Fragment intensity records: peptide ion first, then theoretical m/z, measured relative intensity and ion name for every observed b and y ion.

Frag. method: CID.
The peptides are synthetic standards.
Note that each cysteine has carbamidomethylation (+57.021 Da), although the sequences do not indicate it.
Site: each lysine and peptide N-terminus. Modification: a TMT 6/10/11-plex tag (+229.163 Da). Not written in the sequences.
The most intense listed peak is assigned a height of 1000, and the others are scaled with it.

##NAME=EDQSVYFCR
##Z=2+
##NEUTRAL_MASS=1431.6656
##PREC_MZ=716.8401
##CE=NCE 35
(1258.561 110) [b8]; (1098.531 210) [b7]; (1074.467 250) [y8]
(959.440 900) [y7]; (951.462 480) [b6]; (831.382 290) [y6]
(788.399 480) [b5]; (744.350 80) [y5]; (689.330 310) [b4]
(645.281 180) [y4]; (602.298 200) [b3]; (482.218 70) [y3]
(474.240 1000) [b2]; (416.195 60) [y6++]; (359.213 190) [b1]
(335.150 40) [y2]
$$$$

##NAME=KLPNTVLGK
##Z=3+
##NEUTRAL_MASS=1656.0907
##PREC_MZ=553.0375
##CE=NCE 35
(1224.808 14) [b7]; (1111.724 14) [b6]; (1070.677 27) [y8]
(957.593 176) [y7]; (911.608 14) [b4]; (860.540 47) [y6]
(746.497 88) [y5]; (700.512 142) [b2]; (645.450 182) [y4]
(641.418 108) [b8++]; (612.908 521) [b7++]; (587.428 88) [b1]
(556.366 189) [b6++]; (546.381 1000) [y3]; (535.842 61) [y8++]
(506.831 676) [b5++]; (479.300 54) [y7++]; (456.308 230) [b4++]
(433.297 507) [y2]; (430.774 14) [y6++]; (399.286 20) [b3++]
(376.276 115) [y1]; (350.760 196) [b2++]; (294.218 149) [b1++]
(273.694 7) [y3++]; (188.642 7) [y1++]
$$$$

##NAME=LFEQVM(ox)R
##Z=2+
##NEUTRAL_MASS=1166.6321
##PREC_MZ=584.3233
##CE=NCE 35
(993.528 340) [b6]; (846.492 710) [b5]; (825.392 500) [y6]
(747.424 490) [b4]; (678.324 140) [y5]; (619.365 1000) [b3]
(549.281 510) [y4]; (490.323 240) [b2]; (421.223 30) [y3]
(343.254 510) [b1]; (322.154 20) [y2]; (175.119 120) [y1]
$$$$

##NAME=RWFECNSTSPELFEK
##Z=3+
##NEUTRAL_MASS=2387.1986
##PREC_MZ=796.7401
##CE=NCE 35
(1397.647 141) [b9]; (1380.721 42) [y10]; (1310.615 70) [b8]
(1266.678 42) [y9]; (1209.567 28) [b7]; (1179.646 28) [y8]
(1122.535 28) [b6]; (1078.598 141) [y7]; (1008.492 42) [b5]
(1006.972 141) [b14++]; (1001.975 28) [y14++]; (991.566 521) [y6]
(942.451 113) [b13++]; (908.935 56) [y13++]; (894.513 99) [y5]
(868.917 380) [b12++]; (848.462 85) [b4]; (835.401 28) [y12++]
(812.375 465) [b11++]; (770.879 169) [y11++]; (765.471 1000) [y4]
(719.419 113) [b3]; (699.327 465) [b9++]; (690.864 338) [y10++]
(655.811 239) [b8++]; (652.387 535) [y3]; (633.843 113) [y9++]
(605.287 141) [b7++]; (590.327 42) [y8++]; (572.351 28) [b2]
(561.771 70) [b6++]; (539.803 42) [y7++]; (505.318 296) [y2]
(504.750 56) [b5++]; (496.287 169) [y6++]; (447.760 14) [y5++]
(424.734 42) [b4++]; (386.271 28) [b1]; (376.276 296) [y1]
$$$$

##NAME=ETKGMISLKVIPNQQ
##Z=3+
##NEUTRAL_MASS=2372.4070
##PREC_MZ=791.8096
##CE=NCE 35
(1114.176 60) [b14++]; (1050.147 60) [b13++]; (1008.108 30) [y14++]
(957.584 20) [y13++]; (944.599 1000) [b11++]; (888.057 360) [b10++]
(874.540 20) [b4]; (838.523 140) [b9++]; (659.894 20) [b8++]
(603.352 20) [b7++]; (599.315 20) [y5]; (559.836 30) [b6++]
(503.294 20) [b5++]; (486.231 140) [y4]
$$$$

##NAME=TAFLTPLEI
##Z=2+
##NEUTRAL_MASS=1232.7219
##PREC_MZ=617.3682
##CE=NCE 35
(1102.635 37) [b8]; (973.592 99) [b7]; (763.455 1000) [b5]
(685.413 12) [y6]; (662.407 148) [b4]; (572.329 99) [y5]
(549.323 37) [b3]; (471.281 629) [y4]; (402.255 12) [b2]
(261.145 25) [y2]
$$$$

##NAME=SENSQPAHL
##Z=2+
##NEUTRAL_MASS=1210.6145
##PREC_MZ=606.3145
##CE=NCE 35
(943.468 590) [b7]; (872.431 50) [b6]; (775.378 550) [b5]
(766.384 30) [y7]; (647.320 40) [b4]; (565.309 40) [y5]
(560.288 70) [b3]; (540.767 1000) [b8++]; (448.217 20) [y8++]
(446.245 40) [b2]; (437.251 310) [y4]; (340.198 40) [y3]
(317.202 30) [b1]; (269.161 220) [y2]
$$$$

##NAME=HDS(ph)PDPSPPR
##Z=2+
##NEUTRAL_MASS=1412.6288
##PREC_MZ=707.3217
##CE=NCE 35
(1045.419 10) [b7]; (932.387 60) [y8]; (861.334 580) [b5]
(765.389 200) [y7]; (668.336 40) [y6]; (649.254 120) [b3]
(620.266 30) [b9++]; (571.740 20) [b8++]; (553.309 1000) [y5]
(523.213 20) [b7++]; (482.256 130) [b2]; (369.224 60) [y3]
(367.229 20) [b1]; (272.172 10) [y2]
$$$$

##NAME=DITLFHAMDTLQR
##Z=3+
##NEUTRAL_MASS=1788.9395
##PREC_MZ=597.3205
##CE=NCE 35
(1118.541 20) [y9]; (971.473 130) [y8]; (956.540 10) [b6]
(834.414 880) [y7]; (819.481 1000) [b5]; (808.421 140) [b12++]
(763.377 720) [y6]; (744.392 60) [b11++]; (687.850 50) [b10++]
(672.413 440) [b4]; (666.840 10) [y11++]; (637.326 280) [b9++]
(632.336 310) [y5]; (616.316 10) [y10++]; (579.813 170) [b8++]
(559.329 160) [b3]; (517.309 370) [y4]; (514.292 670) [b7++]
(486.240 430) [y8++]; (478.774 850) [b6++]; (458.281 30) [b2]
(416.262 40) [y3]; (345.197 40) [b1]; (303.178 20) [y2]
(175.119 10) [y1]
$$$$

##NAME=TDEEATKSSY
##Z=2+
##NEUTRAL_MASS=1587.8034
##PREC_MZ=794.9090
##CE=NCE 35
(1258.600 60) [y9]; (1143.573 220) [y8]; (1014.531 90) [y7]
(885.488 120) [y6]; (876.415 30) [b6]; (814.451 70) [y5]
(775.367 60) [b5]; (713.403 310) [y4]; (704.330 1000) [b4]
(660.856 170) [b8++]; (629.804 10) [y9++]; (617.340 180) [b7++]
(575.287 80) [b3]; (572.290 20) [y8++]; (446.245 230) [b2]
(331.218 30) [b1]
$$$$

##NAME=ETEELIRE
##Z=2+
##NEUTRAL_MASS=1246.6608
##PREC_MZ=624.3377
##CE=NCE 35
(944.514 450) [b6]; (889.463 400) [y7]; (831.430 820) [b5]
(788.415 90) [y6]; (718.346 900) [b4]; (659.372 390) [y5]
(589.303 470) [b3]; (550.811 1000) [b7++]; (530.330 600) [y4]
(460.260 90) [b2]; (417.246 60) [y3]; (359.213 220) [b1]
(304.162 50) [y2]
$$$$

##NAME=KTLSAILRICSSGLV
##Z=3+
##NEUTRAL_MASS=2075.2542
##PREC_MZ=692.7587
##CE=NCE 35
(1388.793 13) [y13]; (1275.709 51) [y12]; (1188.677 38) [y11]
(1117.640 26) [y10]; (1072.713 13) [b6]; (1004.556 64) [y9]
(980.095 475) [b14++]; (959.629 192) [b5]; (923.553 1000) [b13++]
(895.042 115) [b12++]; (891.472 38) [y8]; (888.592 38) [b4]
(851.526 38) [b11++]; (808.010 115) [b10++]; (801.560 13) [b3]
(727.995 26) [b9++]; (671.453 231) [b8++]; (638.358 90) [y12++]
(622.286 26) [y6]; (593.402 64) [b7++]; (587.428 64) [b1]
(559.324 51) [y10++]; (536.860 154) [b6++]; (502.781 26) [y9++]
(480.318 128) [b5++]; (462.256 38) [y5]; (446.239 13) [y8++]
(444.800 77) [b4++]; (401.284 77) [b3++]; (344.742 64) [b2++]
(294.218 26) [b1++]; (231.170 13) [y2]
$$$$